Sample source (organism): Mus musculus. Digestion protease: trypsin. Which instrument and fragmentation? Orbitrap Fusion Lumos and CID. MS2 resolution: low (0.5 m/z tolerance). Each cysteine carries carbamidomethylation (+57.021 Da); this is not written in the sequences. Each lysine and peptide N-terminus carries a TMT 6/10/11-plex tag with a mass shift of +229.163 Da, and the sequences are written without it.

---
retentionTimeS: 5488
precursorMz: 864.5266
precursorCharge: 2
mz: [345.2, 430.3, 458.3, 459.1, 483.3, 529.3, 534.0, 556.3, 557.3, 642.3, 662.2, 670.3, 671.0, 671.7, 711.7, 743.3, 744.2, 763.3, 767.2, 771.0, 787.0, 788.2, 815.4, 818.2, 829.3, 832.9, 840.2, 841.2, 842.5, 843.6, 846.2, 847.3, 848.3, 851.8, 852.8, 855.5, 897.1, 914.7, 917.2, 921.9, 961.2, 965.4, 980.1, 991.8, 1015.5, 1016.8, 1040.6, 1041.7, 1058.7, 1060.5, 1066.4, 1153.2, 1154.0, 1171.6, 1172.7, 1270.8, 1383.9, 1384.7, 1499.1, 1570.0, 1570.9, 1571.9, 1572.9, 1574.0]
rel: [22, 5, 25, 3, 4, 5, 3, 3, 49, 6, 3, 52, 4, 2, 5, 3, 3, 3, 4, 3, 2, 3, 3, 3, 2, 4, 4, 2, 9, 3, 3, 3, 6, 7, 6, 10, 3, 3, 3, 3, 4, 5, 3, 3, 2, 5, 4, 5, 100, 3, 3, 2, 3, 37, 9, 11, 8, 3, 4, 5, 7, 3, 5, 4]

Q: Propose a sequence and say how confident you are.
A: {"DLVLPVVTSSTIVR": "confident, 99%"}

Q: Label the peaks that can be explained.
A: 345.2 is b1 | 430.3 is a2 | 458.3 is b2 | 459.1 is b2+i | 529.3 is a3 | 557.3 is b3 | 662.2 is y6 | 670.3 is b4 | 855.5 is precursor-18(2+) | 1040.6 is y10-18 | 1058.7 is y10 | 1171.6 is y11 | 1172.7 is y11+i | 1270.8 is y12 | 1383.9 is y13 | 1384.7 is y13+i